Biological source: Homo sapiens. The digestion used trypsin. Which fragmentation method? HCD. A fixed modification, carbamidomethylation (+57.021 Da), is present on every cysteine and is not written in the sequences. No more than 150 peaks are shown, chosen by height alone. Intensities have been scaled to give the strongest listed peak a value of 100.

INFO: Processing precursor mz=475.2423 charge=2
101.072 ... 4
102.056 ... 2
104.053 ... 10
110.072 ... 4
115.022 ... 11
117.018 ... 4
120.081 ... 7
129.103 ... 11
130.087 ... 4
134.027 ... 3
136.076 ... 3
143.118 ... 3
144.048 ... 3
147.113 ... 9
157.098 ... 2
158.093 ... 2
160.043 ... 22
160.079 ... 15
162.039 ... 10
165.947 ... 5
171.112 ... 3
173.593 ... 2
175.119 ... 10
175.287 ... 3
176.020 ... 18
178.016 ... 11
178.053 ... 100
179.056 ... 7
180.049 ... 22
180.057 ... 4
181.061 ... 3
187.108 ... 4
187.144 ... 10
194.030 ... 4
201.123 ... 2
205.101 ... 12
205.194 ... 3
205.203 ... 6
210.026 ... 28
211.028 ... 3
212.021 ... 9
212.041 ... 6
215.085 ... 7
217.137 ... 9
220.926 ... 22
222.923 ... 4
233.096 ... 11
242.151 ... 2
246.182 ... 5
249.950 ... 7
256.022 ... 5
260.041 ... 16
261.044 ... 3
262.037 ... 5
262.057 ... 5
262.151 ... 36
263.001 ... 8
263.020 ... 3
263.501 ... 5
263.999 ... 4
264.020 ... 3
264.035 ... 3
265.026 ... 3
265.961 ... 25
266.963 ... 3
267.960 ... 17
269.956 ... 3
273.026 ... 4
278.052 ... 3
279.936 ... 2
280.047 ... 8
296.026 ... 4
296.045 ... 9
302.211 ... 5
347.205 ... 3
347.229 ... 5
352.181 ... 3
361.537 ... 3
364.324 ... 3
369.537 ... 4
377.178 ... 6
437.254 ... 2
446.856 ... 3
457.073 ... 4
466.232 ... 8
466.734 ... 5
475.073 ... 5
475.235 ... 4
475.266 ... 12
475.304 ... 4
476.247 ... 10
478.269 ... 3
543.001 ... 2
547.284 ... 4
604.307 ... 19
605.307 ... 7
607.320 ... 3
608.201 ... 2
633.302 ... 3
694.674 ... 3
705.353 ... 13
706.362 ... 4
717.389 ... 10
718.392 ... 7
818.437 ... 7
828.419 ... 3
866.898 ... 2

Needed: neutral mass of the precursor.
A neutral mass of 948.470 Da follows from (m/z − 1.00728) × 2.

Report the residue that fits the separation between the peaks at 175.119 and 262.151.
Gap: 87.032 | Match: serine (S) | Residue mass: 87.032

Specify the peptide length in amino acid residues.
Length: 8 residues.

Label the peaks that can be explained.
175.12 y1+ | 262.15 y2+ | 604.31 y5+ | 717.39 y6+ | 818.44 y7+ | 233.10 b2+ | 158.09 y1-NH3+ | 215.09 b2-H2O+ | 205.10 a2+ | 104.05 Imm-M | 605.31 y5+ isotope | 718.39 y6+ isotope

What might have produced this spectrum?
MTLDNISR
Conf.: almost certain

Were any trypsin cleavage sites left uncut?
No, none.

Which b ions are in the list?
b2.

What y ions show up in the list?
y1, y2, y5, y6 and y7.

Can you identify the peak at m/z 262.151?
Assignment for m/z 262.151: y2+, i.e. the last 2 residues (SR), charge 1+.